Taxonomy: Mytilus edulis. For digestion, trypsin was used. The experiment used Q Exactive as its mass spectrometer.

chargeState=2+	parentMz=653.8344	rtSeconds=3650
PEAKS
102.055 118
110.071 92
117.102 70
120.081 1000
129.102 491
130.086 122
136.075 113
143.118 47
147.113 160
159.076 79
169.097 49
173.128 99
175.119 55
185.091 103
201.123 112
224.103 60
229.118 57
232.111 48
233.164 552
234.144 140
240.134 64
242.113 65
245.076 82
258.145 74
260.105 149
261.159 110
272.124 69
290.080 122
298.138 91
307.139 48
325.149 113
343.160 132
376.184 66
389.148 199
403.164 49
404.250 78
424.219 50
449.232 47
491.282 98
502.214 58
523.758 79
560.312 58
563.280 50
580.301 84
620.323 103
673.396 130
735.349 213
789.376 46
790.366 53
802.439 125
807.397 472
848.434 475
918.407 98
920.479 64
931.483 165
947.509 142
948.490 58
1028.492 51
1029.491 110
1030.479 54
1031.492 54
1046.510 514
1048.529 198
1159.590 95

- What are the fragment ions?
    147.113 y1
  560.312 y4
  673.396 y5
  802.439 y6
  931.483 y7
  1046.510 y8
  523.758 y8^2+
  1159.590 y9
  580.301 y9^2+
  261.159 b2
  376.184 b3
  129.102 y1-18
  130.086 y1-17
  258.145 y2-18
  1028.492 y8-18
  1029.491 y8-17
  233.164 a2
  102.055 imm. E
  120.081 imm. F

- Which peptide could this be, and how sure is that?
  FLDEEIRQEK
Certainty: almost certain
Probable co-eluting peptide: ASTTVLDESGISK (2+), giving b2 159.076, y2 234.144, y4 404.250, y5 491.282, y6 620.323, y7 735.349, y8 848.434